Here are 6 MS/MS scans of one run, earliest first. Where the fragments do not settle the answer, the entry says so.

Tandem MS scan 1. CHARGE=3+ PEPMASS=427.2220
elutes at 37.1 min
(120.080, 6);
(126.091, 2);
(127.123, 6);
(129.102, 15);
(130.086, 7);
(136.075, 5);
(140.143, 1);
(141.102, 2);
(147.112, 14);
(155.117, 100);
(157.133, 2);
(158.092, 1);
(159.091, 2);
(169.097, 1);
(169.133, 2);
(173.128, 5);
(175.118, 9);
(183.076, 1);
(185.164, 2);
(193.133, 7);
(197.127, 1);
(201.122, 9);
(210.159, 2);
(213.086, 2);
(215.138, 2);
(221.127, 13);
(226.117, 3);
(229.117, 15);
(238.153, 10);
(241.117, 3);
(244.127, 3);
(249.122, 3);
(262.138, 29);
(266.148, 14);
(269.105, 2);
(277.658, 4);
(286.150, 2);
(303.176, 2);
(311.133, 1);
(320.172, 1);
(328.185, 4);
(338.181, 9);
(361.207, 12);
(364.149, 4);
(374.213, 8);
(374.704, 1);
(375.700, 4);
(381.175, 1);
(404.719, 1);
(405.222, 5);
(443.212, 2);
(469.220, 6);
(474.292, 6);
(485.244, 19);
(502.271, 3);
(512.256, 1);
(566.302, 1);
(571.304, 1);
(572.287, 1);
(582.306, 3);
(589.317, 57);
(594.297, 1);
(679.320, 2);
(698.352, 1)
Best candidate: SLHMIN[Ammonia-loss]VQAQR (moderate, 65%); alternatively SLHMINVQ[Ammonia-loss]AQR (very low, 10%); alternatively anything else (very low, 25%)
Explained peaks for the first candidate: 158.092 is y_1-NH3; 173.128 is a_2; 175.118 is y_1; 201.122 is b_2; 286.150 is y_2-NH3; 303.176 is y_2; 320.172 is b_3-H2O; 338.181 is b_3; 374.213 is y_3; 469.220 is b_4; 485.244 is y_4-NH3; 502.271 is y_4; 582.306 is b_5; 679.320 is b_6; 698.352 is y_6

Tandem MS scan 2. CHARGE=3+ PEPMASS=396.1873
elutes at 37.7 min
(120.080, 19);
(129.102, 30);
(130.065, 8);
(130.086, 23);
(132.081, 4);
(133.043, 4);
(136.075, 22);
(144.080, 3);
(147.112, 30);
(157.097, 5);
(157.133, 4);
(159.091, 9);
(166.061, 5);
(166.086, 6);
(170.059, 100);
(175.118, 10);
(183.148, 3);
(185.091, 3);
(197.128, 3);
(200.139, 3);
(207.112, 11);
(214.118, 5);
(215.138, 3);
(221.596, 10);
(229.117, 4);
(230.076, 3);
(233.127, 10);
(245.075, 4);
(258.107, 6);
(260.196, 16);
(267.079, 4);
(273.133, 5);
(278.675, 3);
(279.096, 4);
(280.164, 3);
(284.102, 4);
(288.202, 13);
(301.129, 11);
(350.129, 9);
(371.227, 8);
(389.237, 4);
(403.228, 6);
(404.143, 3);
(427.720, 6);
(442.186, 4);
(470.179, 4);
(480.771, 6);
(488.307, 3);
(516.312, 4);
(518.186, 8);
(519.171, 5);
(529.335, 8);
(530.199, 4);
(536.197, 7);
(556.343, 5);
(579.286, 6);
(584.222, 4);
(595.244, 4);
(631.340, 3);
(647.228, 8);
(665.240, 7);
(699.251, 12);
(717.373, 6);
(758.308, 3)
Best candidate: not identified

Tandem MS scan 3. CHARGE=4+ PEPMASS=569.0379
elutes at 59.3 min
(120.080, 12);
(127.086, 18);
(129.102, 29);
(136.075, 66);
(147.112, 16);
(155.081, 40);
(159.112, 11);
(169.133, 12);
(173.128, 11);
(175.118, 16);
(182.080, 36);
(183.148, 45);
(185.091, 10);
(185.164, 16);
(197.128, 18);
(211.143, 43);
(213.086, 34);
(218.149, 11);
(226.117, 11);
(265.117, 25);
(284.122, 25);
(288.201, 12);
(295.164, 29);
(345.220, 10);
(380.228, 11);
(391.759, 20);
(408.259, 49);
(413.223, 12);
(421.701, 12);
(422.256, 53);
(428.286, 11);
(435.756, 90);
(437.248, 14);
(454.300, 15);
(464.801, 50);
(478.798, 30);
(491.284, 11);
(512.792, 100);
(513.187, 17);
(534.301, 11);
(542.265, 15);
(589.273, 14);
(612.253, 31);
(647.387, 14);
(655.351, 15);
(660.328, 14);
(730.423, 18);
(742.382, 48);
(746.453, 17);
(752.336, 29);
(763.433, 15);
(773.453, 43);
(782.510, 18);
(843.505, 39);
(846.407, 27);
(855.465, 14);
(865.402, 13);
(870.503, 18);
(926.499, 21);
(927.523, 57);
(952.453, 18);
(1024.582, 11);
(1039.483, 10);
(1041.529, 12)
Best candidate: QPLHHYT[Dehydrated]YLPDALSLEHTR (low, 55%); alternatively QPLHHYTYLPD[Dehydrated]ALSLEHTR (very low, 10%); alternatively anything else (very low, 35%)
Explained peaks for the first candidate: 136.075 is Imm-Y; 175.118 is y_1; 226.117 is b_2; 413.223 is y_3; 421.701 is b_7-NH3++; 542.265 is y_4; 655.351 is y_5; 742.382 is y_6; 855.465 is y_7; 926.499 is y_8; 1041.529 is y_9

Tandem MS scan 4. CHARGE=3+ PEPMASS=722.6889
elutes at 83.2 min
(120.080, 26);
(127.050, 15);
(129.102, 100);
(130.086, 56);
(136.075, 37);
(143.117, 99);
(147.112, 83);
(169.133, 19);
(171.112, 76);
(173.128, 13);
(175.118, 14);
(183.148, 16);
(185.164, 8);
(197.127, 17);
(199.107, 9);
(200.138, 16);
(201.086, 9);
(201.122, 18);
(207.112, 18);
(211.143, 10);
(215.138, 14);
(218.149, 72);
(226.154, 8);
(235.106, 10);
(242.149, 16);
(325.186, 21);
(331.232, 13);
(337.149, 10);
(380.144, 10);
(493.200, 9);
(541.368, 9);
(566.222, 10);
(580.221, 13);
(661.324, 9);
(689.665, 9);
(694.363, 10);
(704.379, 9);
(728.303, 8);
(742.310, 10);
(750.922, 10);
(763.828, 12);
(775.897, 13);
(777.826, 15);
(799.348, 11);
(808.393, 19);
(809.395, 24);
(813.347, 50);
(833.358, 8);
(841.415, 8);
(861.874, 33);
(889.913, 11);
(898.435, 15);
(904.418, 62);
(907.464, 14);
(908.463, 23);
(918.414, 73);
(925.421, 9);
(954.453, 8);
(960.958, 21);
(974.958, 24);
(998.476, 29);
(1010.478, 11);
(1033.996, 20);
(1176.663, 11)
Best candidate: VAAENMYGVGEPVQAAPIIAK plus a calcium ion in place of two protons (+37.947 Da), site not determined (high, 90%)
Explained peaks: 129.102 is y_1-H2O; 130.086 is y_1-NH3; 136.075 is Imm-Y; 143.117 is a_2; 147.112 is y_1; 169.133 is int PV-CO; 171.112 is b_2; 183.148 is int PI-CO; 197.127 is int PV; 200.138 is y_2-H2O; 201.086 is int AE; 201.122 is y_2-NH3; 211.143 is int PI; 218.149 is y_2; 242.149 is b_3; 325.186 is int PVQ; 331.232 is y_3; 541.368 is y_5; 689.665 is y_20+++; 694.363 is y_14++; 775.897 is y_15++; 841.415 is y_16++; 898.435 is y_17++; 954.453 is y_18-NH3++; 998.476 is y_19++; 1033.996 is y_20++

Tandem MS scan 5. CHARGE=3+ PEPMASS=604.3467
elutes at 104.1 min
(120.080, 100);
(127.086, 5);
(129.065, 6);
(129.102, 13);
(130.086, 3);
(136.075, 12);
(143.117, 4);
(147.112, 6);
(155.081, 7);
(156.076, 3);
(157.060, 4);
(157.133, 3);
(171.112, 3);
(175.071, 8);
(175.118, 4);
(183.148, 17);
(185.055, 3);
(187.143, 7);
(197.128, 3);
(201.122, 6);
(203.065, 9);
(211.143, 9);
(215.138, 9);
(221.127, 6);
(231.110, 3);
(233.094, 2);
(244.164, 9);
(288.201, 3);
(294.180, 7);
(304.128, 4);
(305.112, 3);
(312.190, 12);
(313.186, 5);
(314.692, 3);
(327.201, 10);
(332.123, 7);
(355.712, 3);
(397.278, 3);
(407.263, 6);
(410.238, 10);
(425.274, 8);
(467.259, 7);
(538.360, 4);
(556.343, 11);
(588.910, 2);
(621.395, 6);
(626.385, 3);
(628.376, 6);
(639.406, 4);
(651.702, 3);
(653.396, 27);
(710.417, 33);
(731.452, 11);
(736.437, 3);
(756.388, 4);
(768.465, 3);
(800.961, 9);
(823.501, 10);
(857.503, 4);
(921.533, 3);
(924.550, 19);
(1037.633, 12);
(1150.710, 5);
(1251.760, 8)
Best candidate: N[Deamidated]SFPITIITLGPPSKPK (very high, 98%)
Theoretical neutral mass: 1810.0240 Da
Bond coverage: 12 of 16
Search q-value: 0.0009
Order not fixed by the main ion series: N1-S2, P4-I5, P13-K15
Explained peaks: 120.080 is Imm-F; 127.086 is int GP-CO; 129.102 is y_1-H2O; 130.086 is y_1-NH3; 143.117 is int LG-CO; 147.112 is y_1; 155.081 is int GP; 171.112 is int LG; 175.071 is a_2; 183.148 is int PI-CO; 185.055 is b_2-H2O; 187.143 is int IT-CO; 197.128 is int IT-H2O; 203.065 is b_2; 211.143 is int PI; 215.138 is int IT; 244.164 is y_2; 294.180 is int PIT-H2O; 312.190 is int PIT; 313.186 is int PSK; 327.201 is y_6++; 332.123 is b_3-H2O; 355.712 is y_7++; 410.238 is int PPSK; 425.274 is int PITI; 538.360 is int PITII; 556.343 is y_5; 626.385 is y_12++; 639.406 is int PITIIT; 653.396 is y_6; 710.417 is y_7; 731.452 is y_14++; 756.388 is b_7-H2O; 823.501 is y_8; 924.550 is y_9; 1037.633 is y_10; 1150.710 is y_11; 1251.760 is y_12

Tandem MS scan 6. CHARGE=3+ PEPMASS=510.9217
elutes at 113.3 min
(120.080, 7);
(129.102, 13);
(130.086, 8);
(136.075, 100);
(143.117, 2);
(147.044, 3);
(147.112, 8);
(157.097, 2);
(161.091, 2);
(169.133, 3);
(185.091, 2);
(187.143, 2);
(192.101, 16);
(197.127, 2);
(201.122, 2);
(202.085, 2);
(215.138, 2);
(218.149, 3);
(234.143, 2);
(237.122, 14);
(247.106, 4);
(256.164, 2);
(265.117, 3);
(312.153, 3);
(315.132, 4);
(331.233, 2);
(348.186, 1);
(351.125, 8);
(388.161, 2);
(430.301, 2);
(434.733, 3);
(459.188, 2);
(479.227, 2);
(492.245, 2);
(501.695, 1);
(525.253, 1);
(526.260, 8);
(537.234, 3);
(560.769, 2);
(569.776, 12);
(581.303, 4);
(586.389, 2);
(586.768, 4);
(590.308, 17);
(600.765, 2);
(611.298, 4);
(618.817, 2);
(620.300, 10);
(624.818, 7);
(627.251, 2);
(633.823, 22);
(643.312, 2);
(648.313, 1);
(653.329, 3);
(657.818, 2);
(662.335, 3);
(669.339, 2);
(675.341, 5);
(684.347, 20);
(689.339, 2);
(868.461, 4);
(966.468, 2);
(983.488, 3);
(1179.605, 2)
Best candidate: no peptide assigned

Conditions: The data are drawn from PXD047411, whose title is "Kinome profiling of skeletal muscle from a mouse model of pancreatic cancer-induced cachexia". The material is from Mus musculus. The study examines how pancreatic cancer-induced cachexia changes the active kinome of skeletal muscle. Mice received orthotopic pancreatic cancer cells or a sham surgery. Quadriceps muscle was collected when tumour-bearing mice showed cachexia and was profiled by kinase inhibitor bead enrichment and LC-MS/MS. Experimental condition: strain: C57BL/6J; material: quadriceps muscle; extract: multiplexed kinase inhibitor bead enrichment. The enzyme used for digestion was trypsin. The mass spectrometer used was Q Exactive HF, with HCD as the fragmentation method.